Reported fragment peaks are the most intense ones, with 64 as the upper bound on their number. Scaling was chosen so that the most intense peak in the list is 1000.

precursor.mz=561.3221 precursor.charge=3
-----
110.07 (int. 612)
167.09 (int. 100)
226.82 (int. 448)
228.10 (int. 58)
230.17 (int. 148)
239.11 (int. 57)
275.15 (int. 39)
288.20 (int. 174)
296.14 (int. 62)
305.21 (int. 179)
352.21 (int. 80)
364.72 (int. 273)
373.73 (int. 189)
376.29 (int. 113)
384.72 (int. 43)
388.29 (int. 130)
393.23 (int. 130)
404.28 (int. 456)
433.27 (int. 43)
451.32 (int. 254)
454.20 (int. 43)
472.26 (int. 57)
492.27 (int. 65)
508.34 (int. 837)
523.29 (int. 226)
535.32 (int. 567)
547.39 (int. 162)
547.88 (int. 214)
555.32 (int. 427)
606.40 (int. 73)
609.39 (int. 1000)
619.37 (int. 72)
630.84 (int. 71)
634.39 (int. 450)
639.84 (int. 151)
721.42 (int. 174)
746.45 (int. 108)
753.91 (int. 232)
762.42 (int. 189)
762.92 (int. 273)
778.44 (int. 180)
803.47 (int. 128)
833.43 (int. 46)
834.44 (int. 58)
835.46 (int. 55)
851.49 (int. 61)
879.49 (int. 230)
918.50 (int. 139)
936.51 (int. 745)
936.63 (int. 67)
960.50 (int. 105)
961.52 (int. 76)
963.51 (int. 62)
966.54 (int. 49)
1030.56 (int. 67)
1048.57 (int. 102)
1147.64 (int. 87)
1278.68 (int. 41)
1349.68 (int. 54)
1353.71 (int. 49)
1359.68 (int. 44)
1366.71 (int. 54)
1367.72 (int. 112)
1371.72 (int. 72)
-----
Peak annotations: {"imm. H": 110.07, "int. HT": 239.11, "int. TGH": 296.14, "tag ion": 305.21, "y4-H2O^2+": 364.72, "y4^2+": 373.73, "a1": 376.29, "y5-H2O^2+": 393.23, "b1": 404.28, "y1": 451.32, "y7-H2O^2+": 472.26, "y2": 508.34, "b2": 535.32, "parent-H2O^3+": 555.32, "a3": 606.40, "y3": 609.39, "y10-H2O^2+": 630.84, "b3": 634.39, "y10^2+": 639.84, "b4": 721.42, "y4": 746.45, "b5": 778.44, "y5": 803.47, "a6": 851.49, "b6": 879.49, "b7-H2O": 918.50, "b7": 936.51, "y8-H2O": 1030.56, "y8": 1048.57, "y9": 1147.64, "y10": 1278.68}
Sequence: (tmtpro)-VMVSGTGHTGK(tmtpro), probability 0.99
Monoisotopic mass: 1680.9478 Da; Precursor mass error: -2.0 ppm; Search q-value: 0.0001; Precursor neutral mass: 1680.944 Da; Residues the ladder does not order: none

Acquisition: The protease here was trypsin. What were the spectra measured on? Orbitrap Fusion Lumos.